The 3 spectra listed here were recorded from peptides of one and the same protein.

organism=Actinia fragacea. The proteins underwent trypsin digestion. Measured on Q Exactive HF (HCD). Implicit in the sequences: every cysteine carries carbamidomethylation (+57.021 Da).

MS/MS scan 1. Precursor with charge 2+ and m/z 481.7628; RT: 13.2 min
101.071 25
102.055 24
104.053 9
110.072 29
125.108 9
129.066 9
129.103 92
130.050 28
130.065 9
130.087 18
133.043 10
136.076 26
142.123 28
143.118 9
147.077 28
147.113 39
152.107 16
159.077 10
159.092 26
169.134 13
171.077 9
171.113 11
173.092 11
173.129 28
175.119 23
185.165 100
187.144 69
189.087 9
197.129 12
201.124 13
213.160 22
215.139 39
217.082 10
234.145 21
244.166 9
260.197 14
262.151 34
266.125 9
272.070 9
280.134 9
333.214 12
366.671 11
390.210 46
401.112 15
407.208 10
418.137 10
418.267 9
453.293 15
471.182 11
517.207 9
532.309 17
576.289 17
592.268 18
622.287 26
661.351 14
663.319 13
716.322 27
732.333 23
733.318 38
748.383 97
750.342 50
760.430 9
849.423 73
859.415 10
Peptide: LTSENSALK
Probability correct: 0.99
Assigned peaks: [(102.055, "immonium E"), (129.103, "y1-H2O"), (130.087, "y1-NH3"), (147.113, "y1"), (187.144, "a2"), (197.129, "b2-H2O"), (201.124, "y4-NH3^2"), (215.139, "b2"), (260.197, "y2"), (418.267, "y4"), (532.309, "y5"), (661.351, "y6"), (748.383, "y7")]

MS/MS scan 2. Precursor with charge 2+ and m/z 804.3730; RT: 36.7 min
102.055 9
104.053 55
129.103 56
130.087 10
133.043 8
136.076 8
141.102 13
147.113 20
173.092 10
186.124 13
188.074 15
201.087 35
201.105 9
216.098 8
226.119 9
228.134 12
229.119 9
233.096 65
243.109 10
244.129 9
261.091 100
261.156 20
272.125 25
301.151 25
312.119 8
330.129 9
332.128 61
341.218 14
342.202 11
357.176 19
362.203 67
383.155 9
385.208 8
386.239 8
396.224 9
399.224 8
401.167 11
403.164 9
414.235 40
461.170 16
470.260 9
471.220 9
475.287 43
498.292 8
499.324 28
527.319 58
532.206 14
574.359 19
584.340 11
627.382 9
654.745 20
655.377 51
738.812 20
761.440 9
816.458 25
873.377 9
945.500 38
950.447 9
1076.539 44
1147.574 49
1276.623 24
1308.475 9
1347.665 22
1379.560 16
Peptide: MEAEAMENQVITNK
Probability correct: 0.99
Assigned peaks: [(102.055, "immonium E"), (104.053, "immonium M"), (129.103, "y1-H2O"), (130.087, "y1-NH3"), (147.113, "y1"), (173.092, "int. EA-CO"), (201.087, "int. EA"), (216.098, "int. TN"), (228.134, "int. QV"), (233.096, "a2"), (243.109, "int. NQ"), (244.129, "y2-NH3"), (261.091, "b2"), (261.156, "y2"), (272.125, "int. AEA"), (312.119, "int. EAE-H2O"), (330.129, "int. EAE"), (332.128, "b3"), (341.218, "int. QVI"), (362.203, "y3"), (401.167, "int. EAEA"), (403.164, "int. AEAM"), (461.170, "b4"), (471.220, "int. ENQV"), (475.287, "y4"), (532.206, "b5"), (574.359, "y5"), (816.458, "y7"), (945.500, "y8"), (1076.539, "y9"), (1147.574, "y10"), (1276.623, "y11"), (1347.665, "y12")]

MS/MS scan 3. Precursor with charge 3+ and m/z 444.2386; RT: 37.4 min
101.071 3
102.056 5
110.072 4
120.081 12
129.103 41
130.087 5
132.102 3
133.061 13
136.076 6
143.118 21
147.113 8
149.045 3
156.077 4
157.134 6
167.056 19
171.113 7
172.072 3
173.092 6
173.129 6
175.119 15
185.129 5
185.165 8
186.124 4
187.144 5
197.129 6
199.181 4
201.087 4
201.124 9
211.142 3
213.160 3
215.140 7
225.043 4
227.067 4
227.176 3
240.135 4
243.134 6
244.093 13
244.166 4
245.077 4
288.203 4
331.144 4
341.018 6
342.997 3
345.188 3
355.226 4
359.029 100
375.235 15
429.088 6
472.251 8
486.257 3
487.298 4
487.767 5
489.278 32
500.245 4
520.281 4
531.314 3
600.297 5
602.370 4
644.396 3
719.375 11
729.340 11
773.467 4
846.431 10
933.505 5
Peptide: DQLKDEINSIR
Probability correct: 0.99
Assigned peaks: [(101.071, "immonium Q"), (102.056, "immonium E"), (175.119, "y1"), (227.067, "b2-NH3"), (244.093, "b2"), (288.203, "y2"), (375.235, "y3"), (472.251, "y4-NH3"), (486.257, "int. LKDE"), (487.767, "y8^2"), (489.278, "y4"), (600.297, "b5"), (729.340, "b6"), (846.431, "y7")]

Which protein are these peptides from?
Major antigen-like (LOC116302482, A0A6P8ILJ0, Actinia tenebrosa).